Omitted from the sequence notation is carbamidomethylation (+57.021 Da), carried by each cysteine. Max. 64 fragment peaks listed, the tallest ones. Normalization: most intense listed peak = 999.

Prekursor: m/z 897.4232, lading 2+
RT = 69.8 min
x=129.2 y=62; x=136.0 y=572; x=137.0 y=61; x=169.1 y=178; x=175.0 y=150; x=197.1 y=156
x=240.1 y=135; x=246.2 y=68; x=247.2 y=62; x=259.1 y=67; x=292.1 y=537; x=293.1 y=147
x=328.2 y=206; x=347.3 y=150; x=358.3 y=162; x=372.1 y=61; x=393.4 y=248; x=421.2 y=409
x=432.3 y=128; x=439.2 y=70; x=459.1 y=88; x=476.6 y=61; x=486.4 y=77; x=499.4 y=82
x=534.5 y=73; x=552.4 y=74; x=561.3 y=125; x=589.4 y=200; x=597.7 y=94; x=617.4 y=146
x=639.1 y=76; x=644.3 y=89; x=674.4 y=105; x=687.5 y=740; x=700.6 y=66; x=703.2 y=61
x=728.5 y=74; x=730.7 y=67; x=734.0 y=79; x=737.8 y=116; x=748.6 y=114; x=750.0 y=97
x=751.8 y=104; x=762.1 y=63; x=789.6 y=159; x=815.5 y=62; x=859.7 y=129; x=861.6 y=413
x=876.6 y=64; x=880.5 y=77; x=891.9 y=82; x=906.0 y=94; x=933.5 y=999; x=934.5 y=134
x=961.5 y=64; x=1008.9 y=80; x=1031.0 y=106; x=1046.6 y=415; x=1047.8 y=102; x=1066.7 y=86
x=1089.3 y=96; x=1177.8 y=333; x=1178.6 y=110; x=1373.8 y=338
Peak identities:
m/z 175.0: y1 +R
m/z 246.2: y2 +A
m/z 432.3: y4 +GE
m/z 561.3: y5 +E
m/z 674.4: y6 +L
m/z 789.6: y7 +D
m/z 876.6: y8 +S
m/z 933.5: y9 +G
m/z 1046.6: y10 +L
m/z 1177.8: y11 +M
m/z 639.1: y12++ +V
m/z 1373.8: y13 +P
m/z 687.5: y13++
m/z 129.2: b2 +AG
m/z 292.1: b3 +Y
m/z 421.2: b4 +E
m/z 617.4: b6 +PV
m/z 748.6: b7 +M
m/z 861.6: b8 +L
m/z 358.3: y3-NH3
m/z 730.7: b7-H2O
m/z 393.4: a4
m/z 589.4: a6 or y11++
m/z 136.0: Y immonium
m/z 934.5: y9 isotope
m/z 1178.6: y11 isotope
Shortlist:
1. AGYEPVMLGSDLEGEAR (confidence 99%)
Chemical formula: C76H120N20O28S | Matched intensity: 66% | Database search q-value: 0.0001 | Measured neutral mass: 1792.832 Da

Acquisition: organism=Methylorubrum extorquens PA1. Proteolytic enzyme: trypsin. Peptides were fragmented with HCD and the spectra were recorded on Orbitrap Fusion. Expect fragment mass errors of up to 0.5 m/z.